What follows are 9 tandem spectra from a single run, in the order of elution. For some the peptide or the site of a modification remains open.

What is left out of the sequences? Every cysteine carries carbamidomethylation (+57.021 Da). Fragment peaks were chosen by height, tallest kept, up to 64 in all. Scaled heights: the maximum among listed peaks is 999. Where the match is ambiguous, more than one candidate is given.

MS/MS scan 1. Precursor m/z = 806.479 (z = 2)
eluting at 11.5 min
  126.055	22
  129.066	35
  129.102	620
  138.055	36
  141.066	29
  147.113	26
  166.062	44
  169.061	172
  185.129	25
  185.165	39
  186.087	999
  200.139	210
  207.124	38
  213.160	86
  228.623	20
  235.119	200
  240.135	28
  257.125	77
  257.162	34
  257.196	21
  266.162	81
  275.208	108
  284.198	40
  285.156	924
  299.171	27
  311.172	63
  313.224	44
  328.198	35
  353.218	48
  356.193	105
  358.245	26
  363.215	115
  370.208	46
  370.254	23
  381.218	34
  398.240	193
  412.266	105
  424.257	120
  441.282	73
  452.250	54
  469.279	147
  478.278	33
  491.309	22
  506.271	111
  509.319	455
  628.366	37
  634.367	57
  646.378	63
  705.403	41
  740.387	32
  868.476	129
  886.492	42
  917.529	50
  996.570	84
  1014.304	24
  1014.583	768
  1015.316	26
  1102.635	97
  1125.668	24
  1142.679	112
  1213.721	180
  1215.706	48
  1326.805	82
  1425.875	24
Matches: {"GQVLAKPGTIHPHKK picked at isotope +1": 0.99}
Annotation: 129.102 = y1-H2O, 147.113 = y1, 169.061 = b2-NH3, 185.129 = int LA, 185.165 = int VL-CO, 186.087 = b2, 200.139 = int AK, 207.124 = int HP-CO, 213.160 = int VL, 235.119 = int HP, 257.162 = a3, 257.196 = y2-H2O, 266.162 = int HK, 275.208 = y2, 284.198 = int VLA, 285.156 = b3, 313.224 = int LAK, 363.215 = int PHK, 398.240 = b4, 412.266 = y3, 441.282 = a5, 452.250 = b5-NH3, 469.279 = b5, 491.309 = y4-H2O, 506.271 = int PGTIH, 509.319 = y4, 646.378 = y5, 917.529 = y8, 996.570 = y9-H2O, 1014.583 = y9, 1102.635 = b11, 1142.679 = y10, 1213.721 = y11, 1326.805 = y12, 1425.875 = y13

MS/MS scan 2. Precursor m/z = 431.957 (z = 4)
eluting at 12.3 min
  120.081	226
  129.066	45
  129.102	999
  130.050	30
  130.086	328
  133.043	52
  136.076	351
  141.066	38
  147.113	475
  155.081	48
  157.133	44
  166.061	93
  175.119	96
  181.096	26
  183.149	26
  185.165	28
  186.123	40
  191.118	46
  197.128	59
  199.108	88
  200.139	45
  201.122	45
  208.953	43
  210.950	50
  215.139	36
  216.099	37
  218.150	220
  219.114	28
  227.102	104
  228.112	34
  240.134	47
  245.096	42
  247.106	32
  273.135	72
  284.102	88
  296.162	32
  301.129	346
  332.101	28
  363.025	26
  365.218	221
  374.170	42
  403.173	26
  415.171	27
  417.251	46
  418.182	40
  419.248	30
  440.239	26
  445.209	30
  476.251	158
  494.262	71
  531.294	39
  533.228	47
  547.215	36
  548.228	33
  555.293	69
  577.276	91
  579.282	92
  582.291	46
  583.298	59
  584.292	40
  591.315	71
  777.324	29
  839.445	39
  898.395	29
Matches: {"YHNEETKNDPEFAK picked at isotope +3": 0.85, "something unlisted": 0.15}
Annotation: 120.081 = imm(F), 129.102 = y1-H2O, 130.086 = y1-NH3, 136.076 = imm(Y), 147.113 = y1, 191.118 = int FA-CO, 199.108 = int PE-CO, 200.139 = y2-H2O, 201.122 = y2-NH3, 218.150 = y2, 219.114 = int FA, 227.102 = int PE, 273.135 = a2, 296.162 = y5^2, 301.129 = b2, 365.218 = y3, 374.170 = int PEF, 415.171 = b3, 445.209 = int PEFA, 476.251 = y4-H2O, 494.262 = y4, 591.315 = y5

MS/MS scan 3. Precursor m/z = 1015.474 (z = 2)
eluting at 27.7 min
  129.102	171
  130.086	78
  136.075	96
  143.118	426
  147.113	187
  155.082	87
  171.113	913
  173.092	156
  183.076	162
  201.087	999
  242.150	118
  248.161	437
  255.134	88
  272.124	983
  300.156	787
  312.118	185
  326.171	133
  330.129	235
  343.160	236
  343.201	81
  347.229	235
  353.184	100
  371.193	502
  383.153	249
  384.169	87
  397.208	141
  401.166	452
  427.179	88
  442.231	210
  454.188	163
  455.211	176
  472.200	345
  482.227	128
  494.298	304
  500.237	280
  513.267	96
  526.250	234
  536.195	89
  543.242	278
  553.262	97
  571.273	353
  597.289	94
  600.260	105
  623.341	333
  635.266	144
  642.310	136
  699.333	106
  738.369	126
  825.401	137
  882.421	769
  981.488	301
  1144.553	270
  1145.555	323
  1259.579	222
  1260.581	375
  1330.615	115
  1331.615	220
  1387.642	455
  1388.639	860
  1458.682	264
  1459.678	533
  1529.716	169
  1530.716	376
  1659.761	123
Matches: {"VAEAEAAGADYVGSDEFVTK picked at isotope +1": 0.99}
Annotation: 129.102 = y1-H2O, 130.086 = y1-NH3, 136.075 = imm(Y), 143.118 = a2, 147.113 = y1, 171.113 = b2, 173.092 = int AE-CO, 183.076 = int AE-H2O, 201.087 = int AE, 248.161 = y2, 272.124 = int AEA, 300.156 = b3, 312.118 = int EAE-H2O, 330.129 = int EAE, 343.160 = int AEAA, 343.201 = a4, 347.229 = y3, 353.184 = b4-H2O, 371.193 = b4, 401.166 = int AEAE, 482.227 = b5-H2O, 494.298 = y4, 500.237 = b5, 553.262 = b6-H2O, 571.273 = b6, 623.341 = y5, 642.310 = b7, 699.333 = b8, 738.369 = y6, 825.401 = y7, 882.421 = y8, 981.488 = y9, 1144.553 = y10, 1145.555 = y10 13C, 1259.579 = y11, 1260.581 = y11 13C, 1330.615 = y12, 1331.615 = y12 13C, 1387.642 = y13, 1388.639 = y13 13C, 1458.682 = y14, 1459.678 = y14 13C, 1529.716 = y15, 1530.716 = y15 13C

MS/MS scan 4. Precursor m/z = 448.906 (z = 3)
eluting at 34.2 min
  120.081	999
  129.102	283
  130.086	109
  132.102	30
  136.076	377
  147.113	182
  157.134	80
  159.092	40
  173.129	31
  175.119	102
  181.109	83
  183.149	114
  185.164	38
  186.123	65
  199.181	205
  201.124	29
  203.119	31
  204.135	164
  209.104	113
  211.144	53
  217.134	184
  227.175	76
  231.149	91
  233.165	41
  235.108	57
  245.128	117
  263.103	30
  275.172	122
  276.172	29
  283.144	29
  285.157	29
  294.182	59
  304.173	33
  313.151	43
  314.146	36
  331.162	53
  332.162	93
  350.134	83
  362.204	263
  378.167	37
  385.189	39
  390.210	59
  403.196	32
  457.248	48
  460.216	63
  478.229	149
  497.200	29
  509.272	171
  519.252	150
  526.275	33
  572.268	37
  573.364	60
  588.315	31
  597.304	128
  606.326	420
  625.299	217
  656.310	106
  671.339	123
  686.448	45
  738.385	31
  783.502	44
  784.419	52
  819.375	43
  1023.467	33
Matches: {"KSDFFIPFSAGK picked at isotope +1": 0.99}
Annotation: 120.081 = imm(F), 129.102 = y1-H2O, 130.086 = y1-NH3, 147.113 = y1, 183.149 = int IP-CO, 186.123 = y2-H2O, 204.135 = y2, 211.144 = int IP, 217.134 = int PF-CO, 235.108 = int FS, 245.128 = int PF, 263.103 = int DF, 275.172 = y3, 313.151 = b5^2, 331.162 = b3, 332.162 = int PFS, 350.134 = int SDF, 362.204 = y4, 403.196 = int PFSA, 460.216 = b4-H2O, 478.229 = b4, 497.200 = int SDFF, 509.272 = y5, 588.315 = y6-H2O, 597.304 = a5, 606.326 = y6, 625.299 = b5, 738.385 = b6

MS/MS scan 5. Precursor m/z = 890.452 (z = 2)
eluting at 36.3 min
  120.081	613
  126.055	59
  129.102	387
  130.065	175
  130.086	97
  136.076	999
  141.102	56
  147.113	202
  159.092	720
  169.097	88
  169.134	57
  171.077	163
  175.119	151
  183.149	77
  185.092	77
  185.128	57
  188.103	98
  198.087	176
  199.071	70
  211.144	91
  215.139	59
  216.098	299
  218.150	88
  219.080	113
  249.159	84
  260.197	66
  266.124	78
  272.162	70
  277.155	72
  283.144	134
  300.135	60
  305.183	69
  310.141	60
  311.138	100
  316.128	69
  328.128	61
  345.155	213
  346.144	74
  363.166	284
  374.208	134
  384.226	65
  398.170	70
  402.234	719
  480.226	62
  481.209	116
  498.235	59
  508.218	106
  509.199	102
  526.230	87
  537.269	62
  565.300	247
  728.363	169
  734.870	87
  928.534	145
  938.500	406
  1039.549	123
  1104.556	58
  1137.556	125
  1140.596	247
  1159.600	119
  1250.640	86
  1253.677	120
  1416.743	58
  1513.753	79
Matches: {"QSFYITTPIYYPSAK picked at isotope +1": 0.99}
Annotation: 120.081 = imm(F), 129.102 = y1-H2O, 130.086 = y1-NH3, 136.076 = imm(Y), 147.113 = y1, 183.149 = int PI-CO, 185.092 = int PS, 188.103 = a2, 198.087 = b2-H2O, 199.071 = b2-NH3, 211.144 = int PI, 215.139 = int IT, 216.098 = b2, 218.150 = y2, 249.159 = int YI-CO, 277.155 = int YI, 283.144 = int FY-CO, 305.183 = y3, 311.138 = int FY, 345.155 = b3-H2O, 346.144 = b3-NH3, 363.166 = b3, 374.208 = int PIY, 384.226 = y4-H2O, 398.170 = int SFY, 402.234 = y4, 498.235 = a4, 508.218 = b4-H2O, 509.199 = b4-NH3, 526.230 = b4, 537.269 = int PIYY, 565.300 = y5, 728.363 = y6, 938.500 = y8, 1039.549 = y9, 1140.596 = y10, 1253.677 = y11, 1416.743 = y12

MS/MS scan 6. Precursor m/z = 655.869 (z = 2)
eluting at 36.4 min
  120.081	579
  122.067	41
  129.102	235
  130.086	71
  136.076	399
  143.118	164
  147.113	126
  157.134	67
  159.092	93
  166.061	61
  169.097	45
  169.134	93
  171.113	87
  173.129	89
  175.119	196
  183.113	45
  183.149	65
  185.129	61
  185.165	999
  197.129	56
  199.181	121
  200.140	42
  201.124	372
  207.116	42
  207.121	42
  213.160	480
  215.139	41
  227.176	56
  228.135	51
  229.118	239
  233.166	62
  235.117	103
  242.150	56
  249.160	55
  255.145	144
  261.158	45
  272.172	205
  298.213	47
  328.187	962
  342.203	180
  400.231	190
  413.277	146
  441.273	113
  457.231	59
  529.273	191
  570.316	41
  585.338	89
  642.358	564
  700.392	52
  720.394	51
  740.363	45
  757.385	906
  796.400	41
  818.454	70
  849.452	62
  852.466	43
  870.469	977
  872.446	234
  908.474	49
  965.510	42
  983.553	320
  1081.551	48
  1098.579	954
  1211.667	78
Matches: unidentified

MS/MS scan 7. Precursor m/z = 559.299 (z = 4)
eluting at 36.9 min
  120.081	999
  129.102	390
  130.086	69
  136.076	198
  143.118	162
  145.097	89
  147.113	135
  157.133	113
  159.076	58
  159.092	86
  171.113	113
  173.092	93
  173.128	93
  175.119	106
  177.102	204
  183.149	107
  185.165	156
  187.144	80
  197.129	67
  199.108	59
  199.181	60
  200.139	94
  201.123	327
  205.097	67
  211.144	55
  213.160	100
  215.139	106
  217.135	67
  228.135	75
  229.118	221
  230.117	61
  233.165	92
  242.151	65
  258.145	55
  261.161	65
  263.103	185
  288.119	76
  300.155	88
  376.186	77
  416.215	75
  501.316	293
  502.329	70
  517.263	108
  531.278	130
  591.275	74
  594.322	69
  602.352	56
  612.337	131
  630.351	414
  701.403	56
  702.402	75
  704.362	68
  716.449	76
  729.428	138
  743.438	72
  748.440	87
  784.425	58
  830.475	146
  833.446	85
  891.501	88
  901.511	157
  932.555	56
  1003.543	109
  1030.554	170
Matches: {"AKFDELTADLVEATVEPTRK picked at isotope +1": 0.99}
Annotation: 120.081 = imm(F), 129.102 = y1-H2O, 130.086 = y1-NH3, 147.113 = y1, 200.139 = b2, 288.119 = int TAD, 300.155 = int ADL, 501.316 = y4, 591.275 = b5, 630.351 = y5, 704.362 = b6, 729.428 = y6, 830.475 = y7, 901.511 = y8, 1030.554 = y9

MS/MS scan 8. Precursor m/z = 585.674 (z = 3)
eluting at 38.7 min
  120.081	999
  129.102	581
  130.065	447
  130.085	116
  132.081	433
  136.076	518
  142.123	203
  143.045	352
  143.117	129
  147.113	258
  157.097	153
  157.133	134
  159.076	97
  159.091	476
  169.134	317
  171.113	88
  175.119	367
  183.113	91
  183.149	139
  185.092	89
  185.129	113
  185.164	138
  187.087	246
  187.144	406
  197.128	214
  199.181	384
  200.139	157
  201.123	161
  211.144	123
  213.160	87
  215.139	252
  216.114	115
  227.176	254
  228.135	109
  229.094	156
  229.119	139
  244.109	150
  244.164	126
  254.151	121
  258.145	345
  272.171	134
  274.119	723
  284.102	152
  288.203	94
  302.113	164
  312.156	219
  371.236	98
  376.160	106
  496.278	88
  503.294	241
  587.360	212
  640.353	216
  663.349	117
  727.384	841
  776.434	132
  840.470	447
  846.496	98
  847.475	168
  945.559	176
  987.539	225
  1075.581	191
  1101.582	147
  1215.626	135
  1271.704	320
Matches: no reliable match

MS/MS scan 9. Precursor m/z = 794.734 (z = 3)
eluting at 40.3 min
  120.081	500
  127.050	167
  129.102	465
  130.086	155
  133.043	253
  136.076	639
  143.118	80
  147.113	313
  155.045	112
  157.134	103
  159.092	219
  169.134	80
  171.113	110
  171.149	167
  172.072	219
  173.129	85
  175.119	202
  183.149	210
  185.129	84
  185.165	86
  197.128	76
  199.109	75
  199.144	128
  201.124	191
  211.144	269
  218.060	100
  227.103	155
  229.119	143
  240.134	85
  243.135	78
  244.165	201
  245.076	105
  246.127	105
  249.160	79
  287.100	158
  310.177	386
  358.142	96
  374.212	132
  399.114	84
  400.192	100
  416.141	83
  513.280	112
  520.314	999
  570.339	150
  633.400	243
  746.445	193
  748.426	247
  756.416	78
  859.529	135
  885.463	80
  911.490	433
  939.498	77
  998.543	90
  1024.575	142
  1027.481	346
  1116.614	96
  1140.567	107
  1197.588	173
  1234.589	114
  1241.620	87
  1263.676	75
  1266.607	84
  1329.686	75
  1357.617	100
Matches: {"GNDEVIRQDLGCLYDIPLYK picked at isotope +1": 0.99}
Annotation: 129.102 = y1-H2O, 130.086 = y1-NH3, 133.043 = imm(C(cam)), 136.076 = imm(Y), 143.118 = int LG-CO, 147.113 = y1, 155.045 = b2-NH3, 171.113 = int LG, 172.072 = b2, 183.149 = int IP-CO, 201.124 = int EV-CO, 211.144 = int IP, 218.060 = int GC, 229.119 = int EV, 245.076 = int DE, 287.100 = b3, 310.177 = y2, 399.114 = b4-NH3, 400.192 = int RQD, 416.141 = b4, 513.280 = int IRQD, 520.314 = y4, 633.400 = y5, 748.426 = y6, 911.490 = y7, 1024.575 = y8, 1027.481 = b9, 1140.567 = b10, 1197.588 = b11, 1241.620 = y10, 1357.617 = b12

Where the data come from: Proteolytic enzyme: trypsin. The spectra come from Q Exactive HF, and fragmentation was by HCD.